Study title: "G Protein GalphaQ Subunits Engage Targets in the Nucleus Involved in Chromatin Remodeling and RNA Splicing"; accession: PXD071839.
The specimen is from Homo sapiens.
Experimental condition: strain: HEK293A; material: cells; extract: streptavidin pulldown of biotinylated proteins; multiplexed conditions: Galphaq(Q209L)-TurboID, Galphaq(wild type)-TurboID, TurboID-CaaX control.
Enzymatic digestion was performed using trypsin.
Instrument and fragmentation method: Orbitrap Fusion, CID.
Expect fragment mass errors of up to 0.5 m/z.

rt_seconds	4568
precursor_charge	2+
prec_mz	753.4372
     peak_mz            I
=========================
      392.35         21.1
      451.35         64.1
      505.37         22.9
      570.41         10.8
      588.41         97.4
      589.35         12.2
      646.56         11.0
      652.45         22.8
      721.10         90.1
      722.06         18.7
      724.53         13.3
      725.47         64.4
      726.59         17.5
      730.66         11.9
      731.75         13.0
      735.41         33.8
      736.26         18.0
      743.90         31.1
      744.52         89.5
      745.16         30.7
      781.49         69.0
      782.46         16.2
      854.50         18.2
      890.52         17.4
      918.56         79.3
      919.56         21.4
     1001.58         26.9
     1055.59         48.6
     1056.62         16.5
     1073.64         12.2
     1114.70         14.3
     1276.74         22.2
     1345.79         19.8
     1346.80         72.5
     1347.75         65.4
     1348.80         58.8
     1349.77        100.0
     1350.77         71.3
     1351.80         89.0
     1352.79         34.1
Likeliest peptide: (tmtpro)-SLFEHHK(tmtpro)
Chance of being right: 0.99
Runners-up: nothing close
Elemental formula: C57[13C]14H110N14[15N]4O17
Error: -3.2 ppm
Intensity explained: 48%
Bonds covered: 6 of 6
Precursor neutral mass: 1504.860 Da
Order taken from the database: none
Assignments:
392.35 → b1
451.35 → y1
505.37 → b2
570.41 → y2-H2O
588.41 → y2
589.35 → y2 13C
652.45 → b3
725.47 → y3
726.59 → y3 13C
744.52 → precursor-H2O^2+
781.49 → b4
782.46 → b4 13C
854.50 → y4
890.52 → a5
918.56 → b5
919.56 → b5 13C
1001.58 → y5
1055.59 → b6
1056.62 → b6 13C
1114.70 → y6